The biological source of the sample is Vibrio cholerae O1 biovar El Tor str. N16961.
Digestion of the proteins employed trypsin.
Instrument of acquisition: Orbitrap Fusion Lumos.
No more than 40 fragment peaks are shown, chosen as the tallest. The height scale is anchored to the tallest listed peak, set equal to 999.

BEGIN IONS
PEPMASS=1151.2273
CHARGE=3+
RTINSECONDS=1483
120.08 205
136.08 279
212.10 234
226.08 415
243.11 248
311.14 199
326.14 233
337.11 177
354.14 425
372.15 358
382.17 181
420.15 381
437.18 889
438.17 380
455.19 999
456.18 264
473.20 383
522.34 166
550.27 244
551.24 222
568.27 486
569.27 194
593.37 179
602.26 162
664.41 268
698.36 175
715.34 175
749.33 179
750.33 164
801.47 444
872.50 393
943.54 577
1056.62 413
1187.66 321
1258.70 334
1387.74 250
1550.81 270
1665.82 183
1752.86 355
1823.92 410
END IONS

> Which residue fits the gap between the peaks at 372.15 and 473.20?
The gap comes to 101.05. The residue that fits is threonine (T), residue mass 101.05.

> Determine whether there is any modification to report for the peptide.
Modifications to report: none.

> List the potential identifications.
ENQTIYFAFDNATIASDYEAMLAAHAAYLVK
Estimated probability: 99%

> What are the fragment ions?
455.19 b4-18, 943.54 y9, 568.27 b5-18, 801.47 y7, 354.14 b3-18, 226.08 b2-18, 1056.62 y10, 1823.92 y17, 872.50 y8, 473.20 b4, 372.15 b3, 1752.86 y16, 1258.70 y12, 1187.66 y11, 136.08 imm(Y), 1550.81 y14, 664.41 y6, 456.18 b4-17, 1387.74 y13, 243.11 NQ internal, 120.08 imm(F), 311.14 YF internal, 569.27 b5-17, 1665.82 y15, 593.37 y5, 749.33 b6, 522.34 y4

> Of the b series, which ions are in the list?
b3, b4 and b6.

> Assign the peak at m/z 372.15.
The peak at m/z 372.15 belongs to b3, i.e. the first 3 residues (ENQ), charge 1+.

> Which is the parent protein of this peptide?
Peptidoglycan-associated lipoprotein (pal, Q9KR12), residues 66 to 96.

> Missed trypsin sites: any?
Zero.